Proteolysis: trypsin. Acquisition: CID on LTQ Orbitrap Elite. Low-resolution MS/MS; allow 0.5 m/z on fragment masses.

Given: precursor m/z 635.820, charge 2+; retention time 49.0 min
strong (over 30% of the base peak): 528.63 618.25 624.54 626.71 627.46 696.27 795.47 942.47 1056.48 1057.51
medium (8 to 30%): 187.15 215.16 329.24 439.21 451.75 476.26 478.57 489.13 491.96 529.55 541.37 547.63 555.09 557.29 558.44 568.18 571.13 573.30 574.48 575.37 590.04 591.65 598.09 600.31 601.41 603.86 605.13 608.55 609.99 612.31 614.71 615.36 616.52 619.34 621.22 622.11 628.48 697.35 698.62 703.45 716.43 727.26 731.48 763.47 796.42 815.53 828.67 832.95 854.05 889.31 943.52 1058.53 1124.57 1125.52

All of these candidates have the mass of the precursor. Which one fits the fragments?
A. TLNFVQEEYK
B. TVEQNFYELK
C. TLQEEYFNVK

Choice A, TLNFVQEEYK. For the b and y ions, the match counts are 13 for A, 1 for B and 5 for C.

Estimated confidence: 0.99
Peak identities:
- a2, 187.15
- b2, 215.16
- b3, 329.24
- y3, 439.21
- b4, 476.26
- y8++, 528.63
- b5-H2O, 557.29
- y4, 568.18
- b5, 575.37
- precursor-H2O++, 626.71
- y5, 696.27
- y5 iso1, 697.35
- b6, 703.45
- y6, 795.47
- y6 iso1, 796.42
- y7, 942.47
- y7 iso1, 943.52
- y8, 1056.48
- y8 iso1, 1057.51
- b9, 1124.57
- b9 iso1, 1125.52